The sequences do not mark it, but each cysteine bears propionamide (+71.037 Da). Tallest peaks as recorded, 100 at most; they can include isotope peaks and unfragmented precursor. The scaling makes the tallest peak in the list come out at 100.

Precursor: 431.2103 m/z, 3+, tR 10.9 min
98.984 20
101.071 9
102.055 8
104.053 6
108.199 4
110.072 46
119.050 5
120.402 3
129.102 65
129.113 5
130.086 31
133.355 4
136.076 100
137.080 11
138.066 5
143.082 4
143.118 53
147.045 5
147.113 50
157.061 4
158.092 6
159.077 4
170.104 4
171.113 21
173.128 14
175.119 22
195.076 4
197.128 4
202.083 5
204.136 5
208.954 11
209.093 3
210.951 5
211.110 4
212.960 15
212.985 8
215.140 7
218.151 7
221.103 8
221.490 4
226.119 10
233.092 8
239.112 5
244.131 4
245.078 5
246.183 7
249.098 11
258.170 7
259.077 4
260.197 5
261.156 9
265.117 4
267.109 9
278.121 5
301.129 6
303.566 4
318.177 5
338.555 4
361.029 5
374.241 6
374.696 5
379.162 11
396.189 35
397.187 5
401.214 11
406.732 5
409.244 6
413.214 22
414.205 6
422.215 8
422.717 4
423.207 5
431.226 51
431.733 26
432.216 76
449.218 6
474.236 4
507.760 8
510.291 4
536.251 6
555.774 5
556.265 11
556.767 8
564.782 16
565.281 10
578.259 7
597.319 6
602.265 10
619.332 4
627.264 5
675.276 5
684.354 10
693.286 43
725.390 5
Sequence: YNSDKSSTYVK (0.99)
Mods: none
Formula: C56H86N14O21
Calculated monoisotopic mass: 1290.6092 Da
Error: -0.1 ppm
Matched intensity: 30%
Backbone bonds with an ion: 9 of 10
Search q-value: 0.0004
Precursor neutral mass: 1290.609 Da
Stretches of unproven order: S3-D4
Peak labels: 147.113 = y(1), 246.183 = y(2), 409.244 = y(3), 510.291 = y(4), 597.319 = y(5), 684.354 = y(6), 406.732 = y(7)^2+, 507.760 = y(9)^2+, 564.782 = y(10)^2+, 129.102 = y(1)-H2O, 130.086 = y(1)-NH3, 555.774 = y(10)-H2O^2+, 556.265 = y(10)-NH3^2+, 136.076 = imm Y, 137.080 = imm Y 13C, 556.767 = y(10)-NH3^2+ 13C, 565.281 = y(10)^2+ 13C

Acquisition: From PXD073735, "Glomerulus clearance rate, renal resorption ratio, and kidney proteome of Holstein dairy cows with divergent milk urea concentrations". Biological source: Bos taurus. Protease: trypsin. The spectra were recorded on Q Exactive HF.